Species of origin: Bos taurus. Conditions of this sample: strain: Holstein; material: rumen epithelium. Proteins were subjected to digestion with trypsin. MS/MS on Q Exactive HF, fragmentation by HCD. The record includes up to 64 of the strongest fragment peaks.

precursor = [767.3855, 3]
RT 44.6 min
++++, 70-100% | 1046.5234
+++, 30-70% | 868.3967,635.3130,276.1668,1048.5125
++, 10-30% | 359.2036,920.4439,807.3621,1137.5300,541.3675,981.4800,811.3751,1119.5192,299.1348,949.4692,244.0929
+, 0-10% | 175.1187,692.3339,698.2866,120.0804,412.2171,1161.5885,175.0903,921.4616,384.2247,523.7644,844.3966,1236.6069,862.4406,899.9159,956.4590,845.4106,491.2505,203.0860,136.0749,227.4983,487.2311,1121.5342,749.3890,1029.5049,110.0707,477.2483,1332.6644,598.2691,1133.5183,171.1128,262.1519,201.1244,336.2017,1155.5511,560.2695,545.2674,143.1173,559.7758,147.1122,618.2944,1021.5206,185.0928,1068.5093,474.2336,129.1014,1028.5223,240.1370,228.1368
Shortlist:
1) VVHC[Carbamidomethyl]SDLGLSSVPSNIPFDTR - very high
Calculated monoisotopic mass: 2299.1267 Da; Mass error: +3.5 ppm; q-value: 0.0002; Observed mass: 2299.135 Da; Order not shown by the fragments: V1-H3, C4-D6, N15-I16, P17-D19
Fragment ions: imm H at 110.07, imm F at 120.08, internal LG-CO at 143.12, internal LG at 171.11, y1 at 175.12, internal PS at 185.09, internal LS at 201.12, y2 at 276.17, internal PSN at 299.13, b3 at 336.20, internal PSNI at 412.22, y9++ at 523.76, y5 at 635.31, b6 at 698.29, b7 at 811.38, y7-NH3 at 845.41, y7 at 862.44, b8 at 868.40, y8 at 949.47, b9 at 981.48, y9-H2O at 1028.52, y9-NH3 at 1029.50, y9 at 1046.52, b10 at 1068.51, b11-H2O at 1137.53, b11 at 1155.55, b12-H2O at 1236.61